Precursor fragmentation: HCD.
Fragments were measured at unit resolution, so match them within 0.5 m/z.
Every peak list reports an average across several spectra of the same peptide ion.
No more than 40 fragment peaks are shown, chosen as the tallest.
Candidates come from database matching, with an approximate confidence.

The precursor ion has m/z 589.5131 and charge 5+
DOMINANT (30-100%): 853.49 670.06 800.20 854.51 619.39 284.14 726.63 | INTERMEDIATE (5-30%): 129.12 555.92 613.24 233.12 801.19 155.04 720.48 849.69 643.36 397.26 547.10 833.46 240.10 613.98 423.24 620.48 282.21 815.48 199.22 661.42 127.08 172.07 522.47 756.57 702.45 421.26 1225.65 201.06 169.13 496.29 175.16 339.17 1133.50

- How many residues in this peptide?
  The peptide has 26 residues.

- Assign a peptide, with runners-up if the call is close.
  GNETPHTIPADLVFIIDEKPHPVFTR [0.99]

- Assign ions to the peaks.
  155.04 -> b2-NH3 | 172.07 -> b2 | 175.16 -> y1 | 284.14 -> b3-NH3 | 423.24 -> y3 | 522.47 -> y4 | 555.92 -> y9++ | 613.24 -> y10++ | 619.39 -> y5 | 620.48 -> y5 M+1 | 670.06 -> y11++ | 726.63 -> y12++ | 756.57 -> y6 | 800.20 -> y13++ | 833.46 -> b8-NH3 | 849.69 -> y14++ | 853.49 -> y7 | 854.51 -> y7 M+1 | 1133.50 -> b11 | 1225.65 -> y10

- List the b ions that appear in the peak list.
  b2 and b11.

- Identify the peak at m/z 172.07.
  The ion observed at m/z 172.07 is b2. It represents the first 2 residues (GN), charge 1+.

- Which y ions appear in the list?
  y1, y3, y4, y5, y6, y7, y9, y10, y11, y12, y13 and y14.